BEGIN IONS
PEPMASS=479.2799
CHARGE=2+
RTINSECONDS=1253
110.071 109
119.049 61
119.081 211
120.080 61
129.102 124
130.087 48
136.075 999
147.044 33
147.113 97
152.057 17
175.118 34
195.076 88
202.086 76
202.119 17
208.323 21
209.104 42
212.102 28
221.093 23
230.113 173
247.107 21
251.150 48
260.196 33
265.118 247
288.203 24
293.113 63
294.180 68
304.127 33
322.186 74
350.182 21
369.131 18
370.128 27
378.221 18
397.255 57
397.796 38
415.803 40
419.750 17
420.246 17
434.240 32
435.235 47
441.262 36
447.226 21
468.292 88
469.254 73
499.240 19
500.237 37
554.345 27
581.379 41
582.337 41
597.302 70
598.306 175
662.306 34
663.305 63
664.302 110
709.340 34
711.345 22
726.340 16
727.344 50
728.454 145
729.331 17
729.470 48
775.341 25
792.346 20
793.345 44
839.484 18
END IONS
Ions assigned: 147.113 (y1 +K); 260.196 (y2 +L); 397.255 (y3 +H); 468.292 (y4 +A); 581.379 (y5 +I); 230.113 (b2 +TQ); 129.102 (y1-H2O); 130.087 (y1-NH3); 420.246 (y7-NH3(2+)); 212.102 (b2-H2O); 202.119 (a2); 322.186 (internal IAH); 469.254 (internal FIAH); 110.071 (imm. H); 120.080 (imm. F)
Best match: TQFIAHLK, probability 99%
Calculated mass: 956.5444 Da
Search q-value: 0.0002
Neutral mass: 956.545 Da
Residues the ladder does not order: T1-Q2

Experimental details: enzyme=trypsin. Instrument: Q Exactive; fragmentation: HCD.